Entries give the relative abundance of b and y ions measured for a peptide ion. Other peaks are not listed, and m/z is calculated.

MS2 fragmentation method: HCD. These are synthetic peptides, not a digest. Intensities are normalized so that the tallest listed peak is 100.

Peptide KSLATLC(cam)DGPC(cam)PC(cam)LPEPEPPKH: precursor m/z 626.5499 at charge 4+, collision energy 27
156.077, 44 y1;
216.134, 1 b2;
239.642, 5 y4 2+;
284.172, 1 y2;
307.697, 2 b6 2+;
329.218, 3 b3;
352.690, 30 y6 2+;
381.224, 2 y3;
387.713, 2 b7 2+;
400.255, 11 b4;
434.217, 14 y11 3+;
445.226, 4 b8 2+;
465.738, 15 y8 2+;
473.737, 5 b9 2+;
478.277, 42 y4;
501.303, 17 b5;
519.911, 13 y13 3+;
522.280, 12 y9 2+;
538.918, 5 y14 3+;
602.295, 9 y10 2+;
607.320, 2 y5;
614.387, 27 b6;
630.604, 2 y16 3+;
650.821, 100 y11 2+;
704.373, 30 y6;
730.837, 10 y12 2+;
774.418, 6 b7;
779.363, 17 y13 2+;
787.362, 3 b14 2+;
807.874, 9 y14 2+;
865.387, 9 y15 2+;
889.445, 10 b8;
930.468, 34 y8;
945.403, 3 y16 2+;
946.466, 21 b9;
1043.552, 6 y9;
1203.550, 5 b11;
1300.635, 3 y11

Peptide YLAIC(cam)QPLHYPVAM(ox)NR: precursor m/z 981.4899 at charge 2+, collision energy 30
277.155, 78 b2;
348.192, 100 b3;
436.197, 6 y3;
461.276, 20 b4;
507.234, 6 y4;
607.311, 21 y10 2+;
703.356, 96 y6;
749.365, 6 b6;
751.356, 26 y12 2+;
807.898, 28 y13 2+;
843.416, 20 y14 2+;
866.419, 46 y7;
899.958, 7 y15 2+;
1003.478, 33 y8;
1096.561, 39 b9;
1213.615, 88 y10;
1259.624, 41 b10;
1341.673, 9 y11;
1501.704, 28 y12

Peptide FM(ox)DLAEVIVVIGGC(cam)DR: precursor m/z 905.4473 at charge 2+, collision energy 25
175.119, 3 y1;
295.111, 17 b2;
410.138, 31 b3;
450.177, 3 y3;
507.198, 23 y4;
523.222, 24 b4;
564.219, 92 y5;
594.259, 18 b5;
677.304, 73 y6;
723.302, 25 b6;
776.372, 71 y7;
822.370, 38 b7;
875.440, 92 y8;
935.454, 42 b8;
988.524, 100 y9;
1034.523, 39 b9;
1087.593, 52 y10;
1133.591, 29 b10;
1216.635, 61 y11;
1246.675, 18 b11;
1287.673, 55 y12;
1303.697, 4 b12;
1400.757, 12 y13;
1515.784, 27 y14

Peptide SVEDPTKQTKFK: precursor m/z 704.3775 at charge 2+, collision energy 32
147.113, 25 y1;
187.108, 80 b2;
294.181, 44 y2;
316.150, 8 b3;
422.276, 8 y3;
431.177, 17 b4;
489.293, 55 y8 2+;
523.324, 14 y4;
546.806, 21 y9 2+;
611.327, 23 y10 2+;
629.278, 5 b6;
631.325, 11 b11 2+;
651.382, 14 y5;
660.862, 5 y11 2+;
779.477, 14 y6;
880.525, 10 y7;
885.431, 5 b8;
977.578, 100 y8;
986.479, 9 b9;
1092.605, 22 y9;
1114.574, 13 b10;
1221.647, 38 y10;
1261.642, 4 b11

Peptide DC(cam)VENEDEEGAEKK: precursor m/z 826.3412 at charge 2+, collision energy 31
147.113, 13 y1;
276.065, 100 b2;
375.133, 31 b3;
404.250, 13 y3;
504.176, 14 b4;
532.309, 22 y5;
661.352, 12 y6;
768.828, 11 y13 2+;
790.394, 20 y7;
905.421, 30 y8;
1034.464, 18 y9;
1148.507, 56 y10;
1277.549, 61 y11;
1376.618, 26 y12

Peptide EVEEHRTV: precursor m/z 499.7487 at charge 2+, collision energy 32
110.071, 8 immonium H;
118.086, 2 y1;
219.134, 5 y2;
229.118, 20 b2;
256.651, 11 y4 2+;
321.172, 7 y5 2+;
358.161, 4 b3;
375.235, 27 y3;
385.693, 19 y6 2+;
390.685, 3 b6 2+;
435.227, 19 y7 2+;
441.209, 29 b7 2+;
512.294, 65 y4;
641.337, 46 y5;
770.379, 100 y6;
780.363, 3 b6;
869.448, 4 y7;
881.411, 2 b7

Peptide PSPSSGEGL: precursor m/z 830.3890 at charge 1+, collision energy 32
185.092, 16 b2;
369.177, 7 b4;
462.219, 9 y5;
549.251, 5 y6;
642.273, 15 b7;
646.304, 100 y7;
733.336, 14 y8

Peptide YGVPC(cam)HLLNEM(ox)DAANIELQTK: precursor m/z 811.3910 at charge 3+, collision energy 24
147.113, 4 y1;
221.092, 49 b2;
248.160, 12 y2;
320.160, 30 b3;
376.219, 12 y3;
423.240, 1 y7 2+;
489.303, 20 y4;
527.761, 2 b9 2+;
577.244, 1 b5;
592.282, 12 b10 2+;
618.346, 38 y5;
625.308, 5 y11 2+;
665.800, 10 b11 2+;
689.830, 5 y12 2+;
714.303, 6 b6;
723.313, 25 b12 2+;
731.430, 23 y6;
746.851, 6 y13 2+;
758.832, 21 b13 2+;
794.350, 11 b14 2+;
803.393, 5 y14 2+;
827.387, 6 b7;
845.473, 49 y7;
851.372, 11 b15 2+;
907.914, 11 b16 2+;
916.510, 59 y8;
928.465, 6 y16 2+;
940.471, 19 b8;
972.435, 5 b17 2+;
987.547, 20 y9;
1008.480, 4 y17 2+;
1028.977, 2 b18 2+;
1054.514, 10 b9;
1057.006, 100 y18 2+;
1102.574, 26 y10;
1106.541, 2 y19 2+;
1135.051, 6 y20 2+;
1183.556, 9 b10;
1249.609, 6 y11;
1330.592, 2 b11;
1378.652, 2 y12;
1492.695, 2 y13;
1587.693, 2 b14

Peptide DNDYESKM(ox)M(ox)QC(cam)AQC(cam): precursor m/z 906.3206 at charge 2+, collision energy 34
179.048, 65 y1;
230.077, 45 b2;
307.107, 30 y2;
345.104, 100 b3;
378.144, 10 y3;
508.167, 13 b4;
538.175, 10 y4;
573.708, 4 b9 2+;
637.210, 12 b5;
637.737, 3 b10 2+;
666.233, 5 y5;
724.242, 5 b6;
813.269, 3 y6;
852.337, 4 b7;
999.372, 5 b8;
1088.399, 4 y8;
1175.431, 8 y9;
1274.466, 3 b10